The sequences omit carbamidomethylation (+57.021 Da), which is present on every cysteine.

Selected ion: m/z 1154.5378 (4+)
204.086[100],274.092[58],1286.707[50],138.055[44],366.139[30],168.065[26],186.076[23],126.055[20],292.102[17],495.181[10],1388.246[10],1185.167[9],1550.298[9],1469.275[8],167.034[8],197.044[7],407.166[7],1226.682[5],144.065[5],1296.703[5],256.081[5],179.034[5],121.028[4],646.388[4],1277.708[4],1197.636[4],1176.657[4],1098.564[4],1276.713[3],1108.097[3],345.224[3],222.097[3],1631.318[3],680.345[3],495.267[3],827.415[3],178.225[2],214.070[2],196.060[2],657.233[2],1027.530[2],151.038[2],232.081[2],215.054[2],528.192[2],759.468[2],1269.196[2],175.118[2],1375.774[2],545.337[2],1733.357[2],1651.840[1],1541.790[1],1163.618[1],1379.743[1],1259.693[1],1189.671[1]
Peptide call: TKQHGQFSLAVVSLN(HexNAc5Hex4NeuAc2)ITSLGLR, high, 90%
Modified residues: an N-glycan of composition HexNAc5Hex4NeuAc2 on N15
Elemental formula: C191H316N38O92
Theoretical neutral mass: 4614.1217 Da
Error: +0.1 ppm
Intensity explained: 79%
Backbone bonds with an ion: 12 of 21
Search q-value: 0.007
Protein match: Epidermal growth factor receptor (EGFR, P00533)
Location: 430-451
Organism: Homo sapiens
Order not shown by the fragments: T1-H4, G5-Q6, S8-L9, S13-N15, S18-L19, G20-L21
Identified fragments: HexNAc oxonium = 204.086; NeuAc-H2O oxonium = 274.092; Y1²⁺ = 1286.707; HexNAc fragment oxonium = 138.055; HexHexNAc oxonium = 366.139; HexNAc-2H2O oxonium = 168.065; HexNAc-H2O oxonium = 186.076; NeuAc oxonium = 292.102; Y2²⁺ = 1388.246; Y0²⁺ = 1185.167; Y4²⁺ = 1550.298; Y3²⁺ = 1469.275; HexNAc fragment oxonium = 144.065; b12 = 1296.703; y6 = 646.388; b11 = 1197.636; b10 = 1098.564; y3 = 345.224; Y5²⁺ = 1631.318; b6 = 680.345; b4 = 495.267; b7 = 827.415; HexHexNAcNeuAc oxonium = 657.233; b9 = 1027.530; Hex2HexNAc oxonium = 528.192; y7 = 759.468; y1 = 175.118; y5 = 545.337

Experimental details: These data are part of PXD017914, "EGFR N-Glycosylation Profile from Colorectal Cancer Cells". The specimen is from Homo sapiens. Sample details: material: EGFR immunoprecipitate from colorectal cancer cells (in-gel digest); extract: EGFR immunoprecipitation, ~170 kDa gel band. Enzyme used for proteolysis: trypsin. MS instrument: Orbitrap Fusion | fragmentation: HCD.